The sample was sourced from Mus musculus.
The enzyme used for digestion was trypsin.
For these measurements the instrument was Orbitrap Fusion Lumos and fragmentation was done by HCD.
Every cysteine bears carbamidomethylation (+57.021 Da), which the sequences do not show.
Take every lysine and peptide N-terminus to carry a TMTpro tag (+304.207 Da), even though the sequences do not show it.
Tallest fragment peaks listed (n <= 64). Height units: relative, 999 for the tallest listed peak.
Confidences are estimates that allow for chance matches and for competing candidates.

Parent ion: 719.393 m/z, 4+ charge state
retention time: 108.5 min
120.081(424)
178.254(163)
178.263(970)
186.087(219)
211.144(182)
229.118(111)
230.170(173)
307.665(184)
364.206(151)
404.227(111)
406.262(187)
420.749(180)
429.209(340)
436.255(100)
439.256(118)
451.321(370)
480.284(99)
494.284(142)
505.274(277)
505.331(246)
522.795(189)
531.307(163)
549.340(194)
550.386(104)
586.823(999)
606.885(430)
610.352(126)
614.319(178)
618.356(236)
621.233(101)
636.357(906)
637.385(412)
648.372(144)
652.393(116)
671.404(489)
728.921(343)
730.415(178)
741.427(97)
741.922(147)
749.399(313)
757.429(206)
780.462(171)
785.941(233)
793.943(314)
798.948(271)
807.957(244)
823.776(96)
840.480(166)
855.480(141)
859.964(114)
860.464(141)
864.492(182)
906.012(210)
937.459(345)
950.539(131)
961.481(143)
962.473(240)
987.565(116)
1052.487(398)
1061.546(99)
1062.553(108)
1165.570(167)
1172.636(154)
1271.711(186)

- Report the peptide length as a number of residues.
  A total of 23 residues.

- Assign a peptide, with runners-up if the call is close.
  DGHLLFGQVPLVEIDGMMLTQTR 90%

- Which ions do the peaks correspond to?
  - 404.227: y3
- 505.274: y4
- 618.356: y5
- 749.399: y6
- 937.459: y8
- 1052.487: y9
- 1165.570: y10
- 614.319: b3
- 307.665: b3^2
- 364.206: b4^2
- 420.749: b5^2
- 987.565: b6
- 494.284: b6^2
- 522.795: b7^2
- 1172.636: b8
- 586.823: b8^2
- 1271.711: b9
- 636.357: b9^2
- 741.427: b11^2
- 855.480: b13^2
- 439.256: int PLVE
- 120.081: imm(F)
- 741.922: b11^2+i

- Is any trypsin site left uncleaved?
  Count: 0.

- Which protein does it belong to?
  Glutathione S-transferase A4 (Gsta4, P24472), residues 47 to 69.